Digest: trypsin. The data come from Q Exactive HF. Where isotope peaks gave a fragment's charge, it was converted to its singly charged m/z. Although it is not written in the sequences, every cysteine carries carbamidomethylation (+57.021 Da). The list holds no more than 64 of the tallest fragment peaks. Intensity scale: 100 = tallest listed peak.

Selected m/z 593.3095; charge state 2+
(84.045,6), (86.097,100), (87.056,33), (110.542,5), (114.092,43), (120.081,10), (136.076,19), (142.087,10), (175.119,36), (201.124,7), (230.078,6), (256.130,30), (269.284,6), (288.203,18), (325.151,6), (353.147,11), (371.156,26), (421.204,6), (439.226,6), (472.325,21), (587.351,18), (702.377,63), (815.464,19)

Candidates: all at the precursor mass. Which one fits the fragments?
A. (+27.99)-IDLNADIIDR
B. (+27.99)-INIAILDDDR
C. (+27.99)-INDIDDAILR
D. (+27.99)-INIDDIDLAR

Select C ((+27.99)-INDIDDAILR). Ion matches (b and y): 3 for A, 3 for B, 9 for C and 5 for D.

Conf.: probable, 85%
Identified fragments: 86.097 [imm(L/I)] | 702.377 [y6] | 114.092 [a1] | 175.119 [y1] | 87.056 [imm(N)] | 256.130 [b2] | 371.156 [b3] | 472.325 [y4] | 815.464 [y7] | 587.351 [y5] | 288.203 [y2] | 353.147 [b3-H2O] | 142.087 [b1] | 230.078 [int. ND]